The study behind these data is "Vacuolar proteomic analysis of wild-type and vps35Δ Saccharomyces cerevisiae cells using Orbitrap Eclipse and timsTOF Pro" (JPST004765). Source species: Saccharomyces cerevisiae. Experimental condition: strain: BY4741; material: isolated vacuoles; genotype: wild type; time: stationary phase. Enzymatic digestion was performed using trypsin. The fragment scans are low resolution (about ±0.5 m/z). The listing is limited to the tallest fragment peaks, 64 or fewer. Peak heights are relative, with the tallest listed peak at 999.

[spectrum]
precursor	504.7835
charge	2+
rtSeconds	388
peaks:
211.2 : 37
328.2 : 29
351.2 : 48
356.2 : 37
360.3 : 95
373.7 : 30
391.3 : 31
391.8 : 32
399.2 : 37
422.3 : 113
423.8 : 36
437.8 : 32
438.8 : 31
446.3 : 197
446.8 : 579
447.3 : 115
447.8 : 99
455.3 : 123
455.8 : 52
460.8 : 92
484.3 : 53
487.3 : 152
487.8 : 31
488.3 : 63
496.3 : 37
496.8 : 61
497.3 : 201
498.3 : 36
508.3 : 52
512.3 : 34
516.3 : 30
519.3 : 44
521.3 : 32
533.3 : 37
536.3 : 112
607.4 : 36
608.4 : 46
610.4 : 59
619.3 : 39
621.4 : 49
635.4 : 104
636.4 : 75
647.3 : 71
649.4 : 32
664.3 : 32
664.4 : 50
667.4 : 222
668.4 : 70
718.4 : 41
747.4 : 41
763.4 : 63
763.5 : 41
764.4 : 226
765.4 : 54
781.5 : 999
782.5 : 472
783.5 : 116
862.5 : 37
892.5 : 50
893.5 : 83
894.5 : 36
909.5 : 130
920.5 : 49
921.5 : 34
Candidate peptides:
  VQNGLHNVK (very strong)
PTMs: none
Chemical formula: C43H73N15O13
Monoisotopic mass: 1007.5512 Da
Mass error: +1.2 ppm
Explained intensity: 50%
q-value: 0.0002
Cleavage: one end was not made by the enzyme
Fragment annotation: 211.2 -> b2-NH3 | 360.3 -> y3 | 391.3 -> y7++ | 399.2 -> b4 | 455.3 -> y8++ | 484.3 -> a5 | 497.3 -> y4 | 498.3 -> y4 13C | 512.3 -> b5 | 610.4 -> y5 | 621.4 -> a6 | 649.4 -> b6 | 667.4 -> y6 | 668.4 -> y6 13C | 763.4 -> b7 | 764.4 -> y7-NH3 | 765.4 -> y7-NH3 13C | 781.5 -> y7 | 782.5 -> y7 13C | 862.5 -> b8 | 892.5 -> y8-NH3 | 909.5 -> y8